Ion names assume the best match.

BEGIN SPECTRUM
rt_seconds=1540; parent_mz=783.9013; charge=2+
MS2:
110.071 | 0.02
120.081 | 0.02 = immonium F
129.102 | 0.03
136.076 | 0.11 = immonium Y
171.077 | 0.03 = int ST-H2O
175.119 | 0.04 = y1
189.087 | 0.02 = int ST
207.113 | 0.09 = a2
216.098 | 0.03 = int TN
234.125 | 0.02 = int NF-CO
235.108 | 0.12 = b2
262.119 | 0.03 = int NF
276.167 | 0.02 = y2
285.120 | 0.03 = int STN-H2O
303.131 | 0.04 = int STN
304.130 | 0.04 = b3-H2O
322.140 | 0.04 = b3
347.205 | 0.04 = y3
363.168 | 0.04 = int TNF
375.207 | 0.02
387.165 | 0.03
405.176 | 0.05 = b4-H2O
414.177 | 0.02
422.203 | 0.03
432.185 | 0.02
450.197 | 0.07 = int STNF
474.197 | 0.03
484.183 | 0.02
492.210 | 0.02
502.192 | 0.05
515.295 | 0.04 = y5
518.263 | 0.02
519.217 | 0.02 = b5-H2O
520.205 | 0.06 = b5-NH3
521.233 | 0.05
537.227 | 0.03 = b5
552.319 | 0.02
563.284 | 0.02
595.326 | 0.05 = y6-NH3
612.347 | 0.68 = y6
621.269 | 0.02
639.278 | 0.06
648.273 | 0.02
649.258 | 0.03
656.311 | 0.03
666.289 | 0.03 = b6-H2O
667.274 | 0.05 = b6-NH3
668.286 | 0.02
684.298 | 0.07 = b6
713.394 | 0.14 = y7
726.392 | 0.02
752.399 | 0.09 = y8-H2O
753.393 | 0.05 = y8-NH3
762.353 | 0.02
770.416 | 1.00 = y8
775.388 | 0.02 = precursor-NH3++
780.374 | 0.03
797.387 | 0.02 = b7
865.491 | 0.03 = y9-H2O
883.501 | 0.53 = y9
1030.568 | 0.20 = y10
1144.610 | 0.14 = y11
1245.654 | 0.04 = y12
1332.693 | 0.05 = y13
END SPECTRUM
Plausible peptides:
1. YASTNFIGTPPAATR | 0.99
Modified residues: none
Intensity explained: 87%
From protein: Stress responsive alpha-beta barrel domain-containing protein (Celly_1816, F0RC05)
Residues: 43-57
Protein's organism: Cellulophaga lytica

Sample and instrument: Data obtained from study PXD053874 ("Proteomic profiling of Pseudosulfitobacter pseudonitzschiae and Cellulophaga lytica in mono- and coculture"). Species in the dataset: Cellulophaga lytica and Pseudosulfitobacter pseudonitzschiae. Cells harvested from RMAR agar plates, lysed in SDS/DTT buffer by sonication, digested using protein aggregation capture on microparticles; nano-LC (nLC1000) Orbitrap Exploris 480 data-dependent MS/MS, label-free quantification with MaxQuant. Sample conditions: material: cells from agar colonies; medium: RMAR agar (1.2% agar). Digestion was done with trypsin. The spectra come from Orbitrap Exploris 480, and fragmentation was by HCD.